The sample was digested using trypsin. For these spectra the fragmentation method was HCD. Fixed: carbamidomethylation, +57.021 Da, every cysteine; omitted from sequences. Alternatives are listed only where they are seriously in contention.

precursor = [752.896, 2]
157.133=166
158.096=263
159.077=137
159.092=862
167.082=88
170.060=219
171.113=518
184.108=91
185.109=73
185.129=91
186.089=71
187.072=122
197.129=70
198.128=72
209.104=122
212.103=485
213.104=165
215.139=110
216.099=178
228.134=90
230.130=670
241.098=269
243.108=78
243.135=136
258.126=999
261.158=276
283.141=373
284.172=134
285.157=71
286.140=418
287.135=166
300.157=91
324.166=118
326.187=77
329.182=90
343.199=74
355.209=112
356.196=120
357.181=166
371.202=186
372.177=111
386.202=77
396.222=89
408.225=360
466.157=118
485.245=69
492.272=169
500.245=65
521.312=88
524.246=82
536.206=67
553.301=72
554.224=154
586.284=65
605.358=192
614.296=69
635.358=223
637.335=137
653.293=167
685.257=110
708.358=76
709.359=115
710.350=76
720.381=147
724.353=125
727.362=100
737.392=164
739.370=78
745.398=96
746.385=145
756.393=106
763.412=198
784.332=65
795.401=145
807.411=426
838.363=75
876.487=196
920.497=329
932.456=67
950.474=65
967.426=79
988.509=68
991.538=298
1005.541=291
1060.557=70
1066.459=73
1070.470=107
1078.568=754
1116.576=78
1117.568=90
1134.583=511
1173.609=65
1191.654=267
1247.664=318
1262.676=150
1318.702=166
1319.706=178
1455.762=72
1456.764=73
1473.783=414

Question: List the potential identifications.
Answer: WAIEELQNIFNK (prob. 0.99)

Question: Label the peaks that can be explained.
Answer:
261.158  y2
408.225  y3
521.312  y4
635.358  y5
763.412  y6
876.487  y7
1005.541  y8
1134.583  y9
1247.664  y10
1318.702  y11
258.126  b2
371.202  b3
500.245  b4
746.385  y6-17
988.509  y8-17
1116.576  y9-18
1117.568  y9-17
724.353  b6-18
230.130  a2
356.196  LQN internal
372.177  IEE internal
159.092  imm. W
1319.706  y11+i
Another precursor seems to contribute: VADALTNAVAHVDDM(ox)PNALSALSDLHAHK (4+, m/z 753.88): b2 171.113, y2 284.172, b3 286.140, y3 355.209, b4 357.181, y4 492.272, y5 605.358, y6 720.381, b8 756.393, y7 807.411, y8 920.497, y9 991.538, y10 1078.568, y11 1191.654, y14 1473.783